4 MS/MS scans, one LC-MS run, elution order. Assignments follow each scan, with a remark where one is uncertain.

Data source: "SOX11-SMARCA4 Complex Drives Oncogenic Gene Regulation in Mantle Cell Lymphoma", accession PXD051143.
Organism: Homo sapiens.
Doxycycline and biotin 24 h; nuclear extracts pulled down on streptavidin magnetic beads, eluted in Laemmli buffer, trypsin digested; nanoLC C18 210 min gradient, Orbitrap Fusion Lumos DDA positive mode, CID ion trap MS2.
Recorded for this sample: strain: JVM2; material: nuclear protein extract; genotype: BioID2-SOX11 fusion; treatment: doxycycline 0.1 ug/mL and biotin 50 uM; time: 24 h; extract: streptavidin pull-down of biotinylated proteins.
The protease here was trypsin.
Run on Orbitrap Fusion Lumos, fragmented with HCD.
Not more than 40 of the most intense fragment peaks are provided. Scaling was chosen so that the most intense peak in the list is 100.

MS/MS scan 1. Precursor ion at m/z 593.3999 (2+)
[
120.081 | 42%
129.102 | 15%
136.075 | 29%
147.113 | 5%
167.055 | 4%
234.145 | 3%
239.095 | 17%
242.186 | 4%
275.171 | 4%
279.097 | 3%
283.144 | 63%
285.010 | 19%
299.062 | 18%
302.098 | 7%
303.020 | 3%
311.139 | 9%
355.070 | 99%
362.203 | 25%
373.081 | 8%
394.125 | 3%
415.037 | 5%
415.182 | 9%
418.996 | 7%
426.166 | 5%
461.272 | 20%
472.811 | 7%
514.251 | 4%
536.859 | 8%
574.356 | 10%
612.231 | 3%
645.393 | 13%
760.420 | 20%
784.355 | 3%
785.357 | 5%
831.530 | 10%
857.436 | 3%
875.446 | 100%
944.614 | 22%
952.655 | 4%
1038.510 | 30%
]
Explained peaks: 129.102 (y1-H2O), 147.113 (y1), 234.145 (y2), 242.186 (b2), 472.811 (y9^2), 536.859 (y10^2), 831.530 (y8), 944.614 (y9), 952.655 (b9)
Possible peptides:
1. IKLGLKSLVSK (prob. 60%)
2. IKLGIKSLVSK (prob. 30%)
Precursor neutral mass: 1184.785 Da
Looks chimeric with: FYDDAIVSQK [z=2] - 275.171 (y2), 311.139 (b2), 362.203 (y3), 426.166 (b3), 461.272 (y4), 574.356 (y5), 612.231 (b5), 645.393 (y6), 760.420 (y7), 875.446 (y8), 1038.510 (y9)

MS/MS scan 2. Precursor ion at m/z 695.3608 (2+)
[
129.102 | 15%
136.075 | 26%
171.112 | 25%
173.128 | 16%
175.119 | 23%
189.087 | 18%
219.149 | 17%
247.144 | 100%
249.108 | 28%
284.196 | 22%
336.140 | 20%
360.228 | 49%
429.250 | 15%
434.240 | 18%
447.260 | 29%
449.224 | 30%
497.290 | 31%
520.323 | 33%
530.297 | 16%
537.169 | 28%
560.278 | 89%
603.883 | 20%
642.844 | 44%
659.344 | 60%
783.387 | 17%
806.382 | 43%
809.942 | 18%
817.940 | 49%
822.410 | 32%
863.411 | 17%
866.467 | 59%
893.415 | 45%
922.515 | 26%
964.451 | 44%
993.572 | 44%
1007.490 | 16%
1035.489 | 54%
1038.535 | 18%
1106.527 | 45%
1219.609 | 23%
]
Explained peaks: 129.102 (y1-H2O), 136.075 (imm(Y)), 171.112 (b2), 284.196 (b3), 806.382 (y6), 893.415 (y7), 964.451 (y8), 1035.489 (y9), 1106.527 (y10), 1219.609 (y11)
Possible peptides:
1. AVLAAASPYFHDK (prob. 99%)
Molecular formula: C65H96N16O18; Calculated mass: 1388.7089 Da; Bonds covered: 6 of 12; Precursor neutral mass: 1388.707 Da

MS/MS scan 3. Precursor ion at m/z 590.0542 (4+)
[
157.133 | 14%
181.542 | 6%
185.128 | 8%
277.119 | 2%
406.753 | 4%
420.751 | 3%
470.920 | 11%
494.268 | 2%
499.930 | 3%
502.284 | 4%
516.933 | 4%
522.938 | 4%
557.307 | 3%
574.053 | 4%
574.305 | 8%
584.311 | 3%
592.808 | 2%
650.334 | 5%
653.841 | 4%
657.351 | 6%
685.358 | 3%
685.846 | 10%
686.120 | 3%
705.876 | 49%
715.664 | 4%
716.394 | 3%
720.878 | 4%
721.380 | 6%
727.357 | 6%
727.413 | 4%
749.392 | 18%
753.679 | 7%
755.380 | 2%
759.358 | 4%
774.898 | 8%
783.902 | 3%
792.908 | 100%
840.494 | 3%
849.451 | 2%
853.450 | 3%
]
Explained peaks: 420.751 (b7^2), 494.268 (b8^2), 574.053 (p-CH4SO^4), 574.305 (p-CH4SO^4 M+1), 592.808 (y10^2), 653.841 (y12-CH4SO^2), 685.846 (y12^2), 716.394 (y6), 727.357 (y13-CH4SO^2), 727.413 (b6), 759.358 (y13^2), 840.494 (b7), 853.450 (y7)
Possible peptides:
1. KRLEEALM[Oxidation]ADM[Oxidation]LAHVEELAR (prob. 90%)
Molecular formula: C99H169N29O33S2; Calculated mass: 2356.1879 Da; Bonds covered: 6 of 19; Precursor neutral mass: 2356.188 Da

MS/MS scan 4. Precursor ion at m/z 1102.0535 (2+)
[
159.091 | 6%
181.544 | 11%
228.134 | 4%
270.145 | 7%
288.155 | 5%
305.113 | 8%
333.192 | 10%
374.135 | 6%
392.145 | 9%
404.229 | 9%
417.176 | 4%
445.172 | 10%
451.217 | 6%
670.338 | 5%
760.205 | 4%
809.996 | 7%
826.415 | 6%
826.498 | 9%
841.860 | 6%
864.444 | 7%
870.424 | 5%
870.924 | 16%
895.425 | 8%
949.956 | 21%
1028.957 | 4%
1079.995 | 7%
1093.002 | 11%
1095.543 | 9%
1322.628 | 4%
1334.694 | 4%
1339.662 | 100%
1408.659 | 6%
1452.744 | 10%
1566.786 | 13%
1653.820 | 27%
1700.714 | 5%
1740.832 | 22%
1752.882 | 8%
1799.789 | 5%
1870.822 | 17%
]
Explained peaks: 228.134 (int. NL), 270.145 (b3-H2O), 288.155 (b3), 451.217 (b4), 670.338 (y11^2), 864.444 (b8), 895.425 (y7), 1095.543 (y9), 1322.628 (y11-NH3), 1339.662 (y11), 1452.744 (y12), 1566.786 (y13), 1653.820 (y14), 1752.882 (y15)
Possible peptides:
1. STVYVSNLPFSLTNNDLYR (prob. 90%)
Molecular formula: C99H151N25O32; Calculated mass: 2202.0957 Da; Bonds covered: 8 of 18; Precursor neutral mass: 2202.092 Da